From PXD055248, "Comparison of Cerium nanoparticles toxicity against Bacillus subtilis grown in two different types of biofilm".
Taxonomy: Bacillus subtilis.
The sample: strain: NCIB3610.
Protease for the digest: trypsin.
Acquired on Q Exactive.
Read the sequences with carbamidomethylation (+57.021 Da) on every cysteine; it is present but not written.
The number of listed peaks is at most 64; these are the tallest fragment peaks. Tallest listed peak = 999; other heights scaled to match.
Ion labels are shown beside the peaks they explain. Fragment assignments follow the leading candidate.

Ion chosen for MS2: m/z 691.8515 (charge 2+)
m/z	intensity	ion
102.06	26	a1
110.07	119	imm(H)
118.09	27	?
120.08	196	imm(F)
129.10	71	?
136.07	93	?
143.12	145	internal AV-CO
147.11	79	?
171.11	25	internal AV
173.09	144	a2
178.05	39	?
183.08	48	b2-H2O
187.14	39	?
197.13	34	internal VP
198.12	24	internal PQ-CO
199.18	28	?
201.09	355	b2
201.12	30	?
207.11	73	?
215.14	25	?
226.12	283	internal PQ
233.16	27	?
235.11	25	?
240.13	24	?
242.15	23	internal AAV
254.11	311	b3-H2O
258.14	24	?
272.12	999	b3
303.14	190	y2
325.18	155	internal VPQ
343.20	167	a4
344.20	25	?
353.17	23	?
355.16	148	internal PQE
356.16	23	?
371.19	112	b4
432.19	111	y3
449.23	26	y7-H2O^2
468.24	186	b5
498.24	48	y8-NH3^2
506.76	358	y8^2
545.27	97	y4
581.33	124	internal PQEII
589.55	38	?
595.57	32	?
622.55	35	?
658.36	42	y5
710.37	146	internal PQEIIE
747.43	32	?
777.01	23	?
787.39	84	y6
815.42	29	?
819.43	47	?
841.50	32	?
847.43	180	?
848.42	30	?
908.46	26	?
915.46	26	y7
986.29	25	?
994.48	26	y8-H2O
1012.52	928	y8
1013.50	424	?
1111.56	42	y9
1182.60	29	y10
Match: EAAVPQEIIEHF - almost certain, 99%
Modified residues: none | Molecular formula: C63H95N15O20 | Monoisotopic mass: 1381.6878 Da | Precursor error: +0.5 ppm | Matched intensity: 78% | Bonds covered: 9 of 11 | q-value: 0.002 | Neutral mass: 1381.688 Da | Cleavage: one end was not made by the enzyme | Order taken from the database: E1-A2, H11-F12